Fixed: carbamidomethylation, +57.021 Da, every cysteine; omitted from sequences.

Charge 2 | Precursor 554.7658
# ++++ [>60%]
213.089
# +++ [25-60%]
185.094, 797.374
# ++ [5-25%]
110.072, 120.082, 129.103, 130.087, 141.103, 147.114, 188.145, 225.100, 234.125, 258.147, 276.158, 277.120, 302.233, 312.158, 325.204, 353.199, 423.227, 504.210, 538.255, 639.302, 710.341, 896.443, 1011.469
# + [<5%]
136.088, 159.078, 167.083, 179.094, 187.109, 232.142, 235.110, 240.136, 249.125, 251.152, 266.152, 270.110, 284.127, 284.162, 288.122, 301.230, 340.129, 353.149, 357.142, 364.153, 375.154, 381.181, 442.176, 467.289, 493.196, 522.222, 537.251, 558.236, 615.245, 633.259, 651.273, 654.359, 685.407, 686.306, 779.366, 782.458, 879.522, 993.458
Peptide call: PDVSATDFEK [99%]
Molecular formula: C48H73N11O19 | Mass error: +7.8 ppm | Protein match: Ketohexokinase (KHK, P50053) | Location: 118-127 | Residues whose order the peaks leave open: none
Peak identities: 120.082 -> imm. F, 129.103 -> y1-H2O, 130.087 -> y1-NH3, 147.114 -> y1, 159.078 -> internal-SA, 185.094 -> a2, 187.109 -> internal-VS, 213.089 -> b2, 249.125 -> internal-FE-CO, 258.147 -> y2-H2O, 270.110 -> internal-ATD-H2O, 276.158 -> y2, 277.120 -> internal-FE, 284.162 -> a3, 288.122 -> internal-ATD, 312.158 -> b3, 364.153 -> internal-TDF, 375.154 -> internal-SATD, 381.181 -> b4-H2O, 423.227 -> y3, 493.196 -> internal-TDFE, 538.255 -> y4, 639.302 -> y5, 686.306 -> b7, 710.341 -> y6, 779.366 -> y7-H2O, 797.374 -> y7, 896.443 -> y8, 993.458 -> y9-H2O, 1011.469 -> y9

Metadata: Sampled organism(s): Homo sapiens. Frag. method: HCD.